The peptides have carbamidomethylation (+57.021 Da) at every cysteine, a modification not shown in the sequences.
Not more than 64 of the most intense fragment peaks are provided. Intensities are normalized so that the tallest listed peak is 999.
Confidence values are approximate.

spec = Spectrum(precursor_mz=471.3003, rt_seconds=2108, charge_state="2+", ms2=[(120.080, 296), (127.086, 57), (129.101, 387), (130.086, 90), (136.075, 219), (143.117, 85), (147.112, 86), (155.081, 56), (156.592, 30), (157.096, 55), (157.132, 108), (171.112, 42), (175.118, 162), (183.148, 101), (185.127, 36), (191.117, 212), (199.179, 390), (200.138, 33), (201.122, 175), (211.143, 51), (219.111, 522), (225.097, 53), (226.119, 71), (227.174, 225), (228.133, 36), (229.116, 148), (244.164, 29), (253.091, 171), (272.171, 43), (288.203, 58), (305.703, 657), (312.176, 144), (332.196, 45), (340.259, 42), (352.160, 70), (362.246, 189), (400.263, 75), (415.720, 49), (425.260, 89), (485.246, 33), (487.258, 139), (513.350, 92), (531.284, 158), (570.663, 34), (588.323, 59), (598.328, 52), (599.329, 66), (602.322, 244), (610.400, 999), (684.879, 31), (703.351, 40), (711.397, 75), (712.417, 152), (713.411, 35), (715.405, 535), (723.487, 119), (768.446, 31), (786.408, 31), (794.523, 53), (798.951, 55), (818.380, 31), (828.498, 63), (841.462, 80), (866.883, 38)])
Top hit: FALPIKPR (99%)
Precursor mass error: +0.2 ppm | Matched intensity: 44% | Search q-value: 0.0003 | Protein: RNAi-Induced Longevity (ril-1, O17694) | Location: 82-89 | Taxon: Caenorhabditis elegans | Observed mass: 940.586 Da | Order not shown by the fragments: none
Identified fragments:
| m/z | ion |
|---|---|
| 120.080 | imm(F) |
| 157.132 | AL-28 internal |
| 175.118 | y1 |
| 183.148 | LP-28 internal |
| 185.127 | AL internal |
| 191.117 | a2 |
| 211.143 | LP internal |
| 219.111 | b2 |
| 272.171 | y2 |
| 305.703 | y5(2+) |
| 332.196 | b3 |
| 362.246 | y6(2+) |
| 400.263 | y3 |
| 513.350 | y4 |
| 610.400 | y5 |
| 723.487 | y6 |
| 794.523 | y7 |

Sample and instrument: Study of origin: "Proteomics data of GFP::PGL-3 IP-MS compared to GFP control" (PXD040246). Organism: Caenorhabditis elegans. Recorded for this sample: material: embryos; treatment: heat stress (26 °C); extract: GFP-Trap immunoprecipitation. Digestion was done with trypsin. Instrument used: Orbitrap Exploris 480. Fragmentation used: HCD.